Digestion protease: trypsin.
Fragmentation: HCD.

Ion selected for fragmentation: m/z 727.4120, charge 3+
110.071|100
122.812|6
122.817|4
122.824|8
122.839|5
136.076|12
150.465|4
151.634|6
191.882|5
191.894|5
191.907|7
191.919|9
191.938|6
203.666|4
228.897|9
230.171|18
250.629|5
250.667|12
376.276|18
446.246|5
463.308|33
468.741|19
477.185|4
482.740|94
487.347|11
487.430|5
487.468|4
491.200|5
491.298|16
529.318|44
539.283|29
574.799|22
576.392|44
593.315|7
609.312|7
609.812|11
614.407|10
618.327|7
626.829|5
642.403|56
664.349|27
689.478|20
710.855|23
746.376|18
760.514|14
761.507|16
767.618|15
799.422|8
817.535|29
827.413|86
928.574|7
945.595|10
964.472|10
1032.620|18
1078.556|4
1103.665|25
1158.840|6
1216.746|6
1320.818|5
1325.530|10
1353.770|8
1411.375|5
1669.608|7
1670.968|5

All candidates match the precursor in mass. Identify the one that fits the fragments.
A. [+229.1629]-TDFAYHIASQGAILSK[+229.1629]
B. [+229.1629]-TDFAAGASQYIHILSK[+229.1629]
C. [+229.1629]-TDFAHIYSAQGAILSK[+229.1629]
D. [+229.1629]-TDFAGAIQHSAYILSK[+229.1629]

Option A. Tally of matched b and y ions: 20 for A, 9 for B, 15 for C and 8 for D.

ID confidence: confident
Assigned peaks: y1 = 376.276 | y2 = 463.308 | y3 = 576.392 | y4 = 689.478 | y5 = 760.514 | y6 = 817.535 | y7 = 945.595 | y8 = 1032.620 | y9 = 1103.665 | y10 = 1216.746 | b2 = 446.246 | b3 = 593.315 | b4 = 664.349 | b5 = 827.413 | b6 = 964.472 | b6^2+ = 482.740 | b7^2+ = 539.283 | b8^2+ = 574.799 | b11^2+ = 710.855 | b12^2+ = 746.376 | y7-17 = 928.574 | b9-18^2+ = 609.312 | a5 = 799.422 | immonium H = 110.071 | immonium Y = 136.076 | intact tag = 230.171 | b9-18^2+ 13C = 609.812